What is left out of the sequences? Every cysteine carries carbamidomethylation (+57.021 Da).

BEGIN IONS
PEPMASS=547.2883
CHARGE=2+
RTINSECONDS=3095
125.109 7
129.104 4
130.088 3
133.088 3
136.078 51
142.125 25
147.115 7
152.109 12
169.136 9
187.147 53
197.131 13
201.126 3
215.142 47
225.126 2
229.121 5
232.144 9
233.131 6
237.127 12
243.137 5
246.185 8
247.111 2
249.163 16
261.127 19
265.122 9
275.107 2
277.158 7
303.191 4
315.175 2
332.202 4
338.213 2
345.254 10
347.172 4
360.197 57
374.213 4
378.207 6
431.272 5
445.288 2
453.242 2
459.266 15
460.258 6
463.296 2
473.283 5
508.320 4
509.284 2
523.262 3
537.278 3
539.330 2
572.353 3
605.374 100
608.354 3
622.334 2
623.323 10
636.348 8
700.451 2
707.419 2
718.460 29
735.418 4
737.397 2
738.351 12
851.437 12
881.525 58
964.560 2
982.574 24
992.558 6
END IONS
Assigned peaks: 232.144 y2, 347.172 y3, 460.258 y4, 623.323 y5, 738.351 y6, 851.437 y7, 243.137 b2, 225.126 b2-H2O, 338.213 b3-H2O, 453.242 b4-H2O, 215.142 a2, 136.078 imm(Y)
Proposed peptides:
1. EILDYLDGR (near certain)
Elemental formula: C48H76N12O17; Monoisotopic mass: 1092.5451 Da; Mass error: +15.4 ppm; Matched intensity: 21%; Cleavages seen: 6 of 8; Measured neutral mass: 1092.562 Da; Residues whose order the peaks leave open: E1-I2, G8-R9

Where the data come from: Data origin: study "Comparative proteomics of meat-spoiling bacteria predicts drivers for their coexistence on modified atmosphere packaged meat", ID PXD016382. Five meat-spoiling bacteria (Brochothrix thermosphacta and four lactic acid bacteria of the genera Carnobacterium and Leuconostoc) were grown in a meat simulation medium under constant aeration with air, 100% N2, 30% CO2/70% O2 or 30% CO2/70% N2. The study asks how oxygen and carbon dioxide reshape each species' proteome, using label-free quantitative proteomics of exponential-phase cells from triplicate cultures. Experimental condition: material: bacterial cells; medium: meat simulation medium; time: exponential growth phase. Digestion was done with trypsin. Peptides were fragmented with HCD and the spectra were recorded on Q Exactive HF-X.